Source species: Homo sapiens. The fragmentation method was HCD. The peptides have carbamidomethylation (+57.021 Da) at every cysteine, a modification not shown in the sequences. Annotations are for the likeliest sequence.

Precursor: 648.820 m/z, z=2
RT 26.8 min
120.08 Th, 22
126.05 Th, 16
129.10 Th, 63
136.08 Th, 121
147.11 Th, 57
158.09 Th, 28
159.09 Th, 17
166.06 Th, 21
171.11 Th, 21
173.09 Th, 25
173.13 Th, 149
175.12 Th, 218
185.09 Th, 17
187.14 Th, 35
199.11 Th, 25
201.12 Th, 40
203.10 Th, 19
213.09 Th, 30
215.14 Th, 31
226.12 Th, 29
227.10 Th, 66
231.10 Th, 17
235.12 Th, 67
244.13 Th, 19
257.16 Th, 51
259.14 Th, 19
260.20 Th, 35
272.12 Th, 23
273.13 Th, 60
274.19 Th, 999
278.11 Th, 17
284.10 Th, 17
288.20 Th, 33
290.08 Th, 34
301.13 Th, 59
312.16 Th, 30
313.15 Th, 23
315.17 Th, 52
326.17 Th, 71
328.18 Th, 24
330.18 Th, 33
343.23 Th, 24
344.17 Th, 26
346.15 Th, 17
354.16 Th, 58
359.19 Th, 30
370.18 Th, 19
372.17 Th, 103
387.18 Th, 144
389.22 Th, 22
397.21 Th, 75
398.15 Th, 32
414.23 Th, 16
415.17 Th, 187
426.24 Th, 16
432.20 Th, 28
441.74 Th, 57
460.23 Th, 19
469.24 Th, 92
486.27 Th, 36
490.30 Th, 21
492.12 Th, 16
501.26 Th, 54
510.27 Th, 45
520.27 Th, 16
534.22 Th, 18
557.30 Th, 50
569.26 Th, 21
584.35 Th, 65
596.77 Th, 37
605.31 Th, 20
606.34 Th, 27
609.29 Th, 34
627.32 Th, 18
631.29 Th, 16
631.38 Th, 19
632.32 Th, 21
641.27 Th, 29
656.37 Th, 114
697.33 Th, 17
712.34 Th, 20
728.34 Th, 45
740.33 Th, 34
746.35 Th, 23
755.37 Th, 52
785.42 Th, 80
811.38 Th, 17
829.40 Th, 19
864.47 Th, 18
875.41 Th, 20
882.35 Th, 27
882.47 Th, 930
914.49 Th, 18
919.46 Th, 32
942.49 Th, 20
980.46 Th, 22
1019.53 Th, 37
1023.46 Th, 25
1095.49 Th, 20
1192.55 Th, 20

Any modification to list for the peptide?
Yes, record carbamylation on the N-terminus.

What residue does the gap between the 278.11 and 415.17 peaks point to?
The gap equals 137.06 and corresponds to histidine (H), which has a residue mass of 137.06.

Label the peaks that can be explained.
y1 +R = 175.12 | y2 +V = 274.19 | y3 +D = 389.22 | y4 +P = 486.27 | y5 +A = 557.30 | y6 +V = 656.37 | y7 +E = 785.42 | y8 +P = 882.47 | y8++ = 441.74 | y9 +H = 1019.53 | y9++ = 510.27 | b2 +[Carbamyl]-AY = 278.11 | b3 +H = 415.17 | b5 +PE = 641.27 | b6 +V = 740.33 | b7 +A = 811.38 | y1-NH3 = 158.09 | y2-NH3 = 257.16 | y4-NH3 = 469.24 | y9-H2O++ = 501.26 | a3 = 387.18 | a6 = 712.34 | internal VA = 171.11 | internal PD-CO = 185.09 | internal PE-CO = 199.11 | internal PD = 213.09 | internal PE = 227.10 | internal HP = 235.12 | internal YH-CO = 273.13 | internal YH = 301.13 | internal PDV = 312.16 | internal PEV = 326.17 | internal PEVA = 397.21 | internal PEVAPD = 609.29 | Imm-Y = 136.08

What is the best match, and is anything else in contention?
[Carbamyl]-AYHPEVAPDVR [very high]

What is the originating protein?
Talin-1 (TLN1, Q9Y490), residues 2223 to 2233.

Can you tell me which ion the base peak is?
The ion observed at m/z 274.19 is y2. It represents the last 2 residues (VR), charge 1+.

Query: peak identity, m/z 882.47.
m/z 882.47: y8, the last 8 residues (PEVAPDVR), charge 1+.

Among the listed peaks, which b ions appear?
b2, b3, b5, b6 and b7.